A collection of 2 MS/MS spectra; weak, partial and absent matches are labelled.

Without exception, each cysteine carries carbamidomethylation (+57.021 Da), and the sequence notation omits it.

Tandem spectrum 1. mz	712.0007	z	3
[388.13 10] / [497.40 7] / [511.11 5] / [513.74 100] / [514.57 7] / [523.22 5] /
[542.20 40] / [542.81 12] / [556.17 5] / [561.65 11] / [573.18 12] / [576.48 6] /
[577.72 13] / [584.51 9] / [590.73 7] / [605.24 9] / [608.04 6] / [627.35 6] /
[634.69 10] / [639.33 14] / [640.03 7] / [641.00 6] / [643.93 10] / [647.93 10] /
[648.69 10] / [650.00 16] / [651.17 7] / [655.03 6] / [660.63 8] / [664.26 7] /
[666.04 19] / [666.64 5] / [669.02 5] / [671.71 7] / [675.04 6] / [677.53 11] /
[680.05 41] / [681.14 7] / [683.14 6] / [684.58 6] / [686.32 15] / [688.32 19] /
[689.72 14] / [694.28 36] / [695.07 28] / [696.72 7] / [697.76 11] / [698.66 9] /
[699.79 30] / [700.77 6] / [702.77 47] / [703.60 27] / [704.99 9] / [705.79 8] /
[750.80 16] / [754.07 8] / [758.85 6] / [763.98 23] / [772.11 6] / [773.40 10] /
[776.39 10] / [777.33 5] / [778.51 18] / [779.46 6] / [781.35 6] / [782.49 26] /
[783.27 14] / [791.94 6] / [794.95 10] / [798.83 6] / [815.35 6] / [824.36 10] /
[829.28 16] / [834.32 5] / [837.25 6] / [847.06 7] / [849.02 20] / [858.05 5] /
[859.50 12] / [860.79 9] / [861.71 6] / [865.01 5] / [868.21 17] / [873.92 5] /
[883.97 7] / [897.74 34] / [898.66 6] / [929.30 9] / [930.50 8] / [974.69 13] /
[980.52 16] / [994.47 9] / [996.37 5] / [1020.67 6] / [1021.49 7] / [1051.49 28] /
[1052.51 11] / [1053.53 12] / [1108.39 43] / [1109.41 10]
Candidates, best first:
#1 GEPGPP[+15.9949]GPAGFAGPP[+15.9949]GADGQPGAK[+15.9949] | 25%
#2 GEPGP[+15.9949]PGPAGFAGPP[+15.9949]GADGQPGAK[+15.9949] | 15%
#3 GEP[+15.9949]GPPGPAGFAGPP[+15.9949]GADGQPGAK[+15.9949] | 15%
#4 GEPGPP[+15.9949]GPAGFAGP[+15.9949]PGADGQPGAK[+15.9949] | 10%
These differ only in where the modification sits.
Measured neutral mass: 2132.980 Da
Peaks accounted for (first sequence): 388.13 -> y4, 513.74 -> y11 2+, 542.20 -> y12 2+, 573.18 -> y6, 577.72 -> y13 2+, 680.05 -> y15 2+, 688.32 -> y7 or b16 2+, 763.98 -> y17 2+, 776.39 -> b9, 777.33 -> b9 13C, 815.35 -> b10-H2O, 849.02 -> y19 2+, 897.74 -> y20 2+, 929.30 -> y10, 974.69 -> y22 2+, 980.52 -> b11, 1051.49 -> b12, 1052.51 -> b12 13C, 1108.39 -> b13, 1109.41 -> b13 13C

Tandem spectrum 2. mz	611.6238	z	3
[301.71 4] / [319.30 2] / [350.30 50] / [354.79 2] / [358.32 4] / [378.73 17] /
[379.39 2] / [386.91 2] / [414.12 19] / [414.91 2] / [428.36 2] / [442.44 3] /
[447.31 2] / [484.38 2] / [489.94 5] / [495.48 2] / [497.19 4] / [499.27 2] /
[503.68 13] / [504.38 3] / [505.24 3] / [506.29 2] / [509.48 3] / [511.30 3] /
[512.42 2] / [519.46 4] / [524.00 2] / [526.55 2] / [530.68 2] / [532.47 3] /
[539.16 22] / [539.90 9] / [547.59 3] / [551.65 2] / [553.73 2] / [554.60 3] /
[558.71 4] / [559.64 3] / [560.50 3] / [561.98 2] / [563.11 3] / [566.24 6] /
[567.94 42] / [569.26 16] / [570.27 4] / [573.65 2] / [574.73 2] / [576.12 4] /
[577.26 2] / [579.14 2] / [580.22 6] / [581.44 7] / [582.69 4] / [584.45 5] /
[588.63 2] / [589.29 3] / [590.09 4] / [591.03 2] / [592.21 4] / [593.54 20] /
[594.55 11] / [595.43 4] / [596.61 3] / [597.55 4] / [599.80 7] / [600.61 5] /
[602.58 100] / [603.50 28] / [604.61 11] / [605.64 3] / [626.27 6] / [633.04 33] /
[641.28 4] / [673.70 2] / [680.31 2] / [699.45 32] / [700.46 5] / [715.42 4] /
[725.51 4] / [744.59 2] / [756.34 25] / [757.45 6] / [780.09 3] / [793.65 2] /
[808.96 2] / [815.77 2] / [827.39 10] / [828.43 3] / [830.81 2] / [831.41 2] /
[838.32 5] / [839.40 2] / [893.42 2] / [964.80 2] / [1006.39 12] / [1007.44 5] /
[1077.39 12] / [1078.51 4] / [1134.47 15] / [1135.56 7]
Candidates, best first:
#1 GPPGP[+15.9949]M[+15.9949]GP[+15.9949]PGLAGPPGESGR | 20%
#2 GPP[+15.9949]GPM[+15.9949]GP[+15.9949]PGLAGPPGESGR | 20%
#3 GP[+15.9949]PGPM[+15.9949]GP[+15.9949]PGLAGPPGESGR | 15%
#4 GPPGP[+15.9949]M[+15.9949]GPP[+15.9949]GLAGPPGESGR | 5%
These differ only in where the modification sits.
Measured neutral mass: 1831.850 Da
Peaks accounted for (first sequence): 350.30 -> y7 2+, 378.73 -> y8 2+, 414.12 -> y9 2+, 499.27 -> y11 2+, 503.68 -> b11 2+, 505.24 -> y5, 567.94 -> b13 2+, 569.26 -> b6, 570.27 -> b6 13C, 626.27 -> b7, 633.04 -> y14 2+, 699.45 -> y7, 700.46 -> y7 13C, 756.34 -> y8, 757.45 -> y8 13C, 827.39 -> y9, 828.43 -> y9 13C, 893.42 -> b10, 1006.39 -> b11, 1007.44 -> b11 13C, 1077.39 -> b12, 1078.51 -> b12 13C, 1134.47 -> b13, 1135.56 -> b13 13C

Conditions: The sample was sourced from Homo sapiens. MS used: LTQ FT. Expect fragment mass errors of up to 0.5 m/z.